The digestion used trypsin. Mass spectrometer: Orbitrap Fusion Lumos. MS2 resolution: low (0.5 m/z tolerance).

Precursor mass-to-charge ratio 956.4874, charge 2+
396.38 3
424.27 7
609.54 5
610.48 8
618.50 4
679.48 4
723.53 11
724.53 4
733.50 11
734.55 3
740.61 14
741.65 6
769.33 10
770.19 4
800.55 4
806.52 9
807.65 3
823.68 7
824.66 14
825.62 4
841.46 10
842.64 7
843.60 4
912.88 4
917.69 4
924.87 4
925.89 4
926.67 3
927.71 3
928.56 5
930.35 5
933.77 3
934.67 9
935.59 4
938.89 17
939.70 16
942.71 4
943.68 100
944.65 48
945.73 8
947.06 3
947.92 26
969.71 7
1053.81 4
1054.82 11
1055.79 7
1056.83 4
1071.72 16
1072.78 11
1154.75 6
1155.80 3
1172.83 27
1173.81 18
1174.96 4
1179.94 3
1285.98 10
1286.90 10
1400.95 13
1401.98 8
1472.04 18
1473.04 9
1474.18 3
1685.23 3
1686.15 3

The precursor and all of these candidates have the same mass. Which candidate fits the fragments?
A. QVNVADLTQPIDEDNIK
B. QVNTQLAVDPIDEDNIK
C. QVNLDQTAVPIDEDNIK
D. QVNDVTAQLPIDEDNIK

A, i.e. QVNVADLTQPIDEDNIK.

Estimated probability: 99%
Ions assigned: 424.27 = b4-NH3 | 609.54 = b6-H2O | 610.48 = b6-NH3 | 618.50 = y5 | 723.53 = b7-NH3 | 724.53 = b7-NH3 iso1 | 733.50 = y6 | 734.55 = y6 iso1 | 740.61 = b7 | 741.65 = b7 iso1 | 823.68 = b8-H2O | 824.66 = b8-NH3 | 825.62 = b8-NH3 iso1 | 841.46 = b8 | 842.64 = b8 iso1 | 943.68 = y8 | 944.65 = y8 iso1 | 947.92 = parent-H2O++ | 969.71 = b9 | 1053.81 = y9-H2O | 1054.82 = y9-NH3 | 1055.79 = y9-NH3 iso1 | 1071.72 = y9 | 1072.78 = y9 iso1 | 1154.75 = y10-H2O | 1172.83 = y10 | 1173.81 = y10 iso1 | 1179.94 = b11 | 1285.98 = y11 | 1400.95 = y12 | 1401.98 = y12 iso1 | 1472.04 = y13 | 1473.04 = y13 iso1 | 1685.23 = y15 | 1686.15 = y15 iso1